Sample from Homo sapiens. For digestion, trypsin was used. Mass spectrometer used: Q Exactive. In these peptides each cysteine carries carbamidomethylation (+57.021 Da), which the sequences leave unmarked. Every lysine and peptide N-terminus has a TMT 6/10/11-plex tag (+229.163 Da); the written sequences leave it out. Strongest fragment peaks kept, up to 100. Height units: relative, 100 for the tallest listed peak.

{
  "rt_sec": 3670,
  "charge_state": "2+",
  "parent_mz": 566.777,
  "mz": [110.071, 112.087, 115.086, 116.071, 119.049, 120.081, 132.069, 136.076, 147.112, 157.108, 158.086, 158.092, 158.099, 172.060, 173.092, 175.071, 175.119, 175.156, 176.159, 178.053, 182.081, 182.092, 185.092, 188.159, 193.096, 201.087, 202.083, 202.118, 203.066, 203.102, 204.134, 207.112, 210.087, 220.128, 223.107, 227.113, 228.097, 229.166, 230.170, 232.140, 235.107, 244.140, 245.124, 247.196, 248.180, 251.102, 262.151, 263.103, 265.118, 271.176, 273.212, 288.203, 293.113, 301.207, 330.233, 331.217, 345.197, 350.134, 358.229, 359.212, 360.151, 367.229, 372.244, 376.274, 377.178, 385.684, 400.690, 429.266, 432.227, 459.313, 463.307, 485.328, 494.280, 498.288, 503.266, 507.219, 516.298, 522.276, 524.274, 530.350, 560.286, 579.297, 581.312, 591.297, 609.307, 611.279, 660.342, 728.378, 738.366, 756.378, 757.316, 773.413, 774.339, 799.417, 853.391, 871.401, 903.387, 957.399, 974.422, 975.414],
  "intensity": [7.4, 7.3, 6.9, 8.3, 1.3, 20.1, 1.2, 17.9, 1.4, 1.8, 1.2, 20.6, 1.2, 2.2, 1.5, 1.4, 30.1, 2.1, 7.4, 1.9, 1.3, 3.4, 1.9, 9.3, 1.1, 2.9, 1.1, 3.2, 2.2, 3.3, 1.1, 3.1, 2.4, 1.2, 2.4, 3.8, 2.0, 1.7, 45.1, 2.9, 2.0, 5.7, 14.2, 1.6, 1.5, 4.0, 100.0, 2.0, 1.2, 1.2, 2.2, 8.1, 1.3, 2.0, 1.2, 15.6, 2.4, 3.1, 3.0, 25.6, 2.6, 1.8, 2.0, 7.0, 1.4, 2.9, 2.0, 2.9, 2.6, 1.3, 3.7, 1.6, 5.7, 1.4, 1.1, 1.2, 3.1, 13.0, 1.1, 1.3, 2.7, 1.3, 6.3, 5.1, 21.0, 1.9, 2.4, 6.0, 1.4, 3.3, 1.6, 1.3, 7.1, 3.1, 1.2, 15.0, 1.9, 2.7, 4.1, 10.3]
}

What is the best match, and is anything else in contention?
EYSFDSR - high, 99%

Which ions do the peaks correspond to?
y1 (175.119), y2 (262.151), y3 (377.178), y5 (611.279), y6 (774.339), b1 (359.212), b2 (522.276), b3 (609.307), b4 (756.378), b5 (871.401), y1-H2O (157.108), y1-NH3 (158.092), y2-H2O (244.140), y2-NH3 (245.124), y3-NH3 (360.151), y4-NH3 (507.219), y6-NH3 (757.316), b3-H2O (591.297), b4-H2O (738.366), b5-H2O (853.391), a1 (331.217), a2 (494.280), a3 (581.312), a4 (728.378), DS-CO internal (175.071), DS internal (203.066), SF-CO internal (207.112), YS-CO internal (223.107), SF internal (235.107), YS internal (251.102), FD internal (263.103), SFD internal (350.134), R-NH3 immonium (112.087), F immonium (120.081), Y immonium (136.076), intact tag (230.170)

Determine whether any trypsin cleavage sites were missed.
There are none.

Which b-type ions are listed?
b1, b2, b3, b4 and b5.